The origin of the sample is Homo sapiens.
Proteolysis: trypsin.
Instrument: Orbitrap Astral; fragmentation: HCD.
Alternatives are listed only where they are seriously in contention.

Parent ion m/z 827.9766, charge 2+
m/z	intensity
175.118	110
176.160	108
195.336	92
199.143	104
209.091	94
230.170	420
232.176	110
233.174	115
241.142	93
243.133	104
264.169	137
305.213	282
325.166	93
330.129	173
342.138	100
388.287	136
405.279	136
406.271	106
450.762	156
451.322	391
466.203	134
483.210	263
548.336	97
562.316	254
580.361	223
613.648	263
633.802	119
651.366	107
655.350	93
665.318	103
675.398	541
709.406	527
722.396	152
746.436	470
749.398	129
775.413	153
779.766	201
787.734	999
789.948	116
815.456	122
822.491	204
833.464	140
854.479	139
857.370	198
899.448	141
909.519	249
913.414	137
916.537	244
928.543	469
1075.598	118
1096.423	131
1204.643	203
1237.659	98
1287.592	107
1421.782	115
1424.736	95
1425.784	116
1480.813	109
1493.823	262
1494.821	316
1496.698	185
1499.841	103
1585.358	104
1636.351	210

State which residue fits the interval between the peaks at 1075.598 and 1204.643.
That is a gap of 129.045, so it matches glutamate (E) (residue mass 129.043).

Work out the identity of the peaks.
y1 +K(tmtpro) 451.322; y2 +E 580.361; y3 +E 709.406; y4 +I 822.491; y5 +S 909.519; b2 +(tmtpro)-QE 562.316; b3 +L 675.398; b4 +A 746.436; b5 +S 833.464; b7 +IE 1075.598; b8 +E 1204.643; b5-H2O 815.456; b6-H2O 928.543; a1 405.279; intact tag 305.213

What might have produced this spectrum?
(tmtpro)-QELASIEEK(tmtpro) (99%)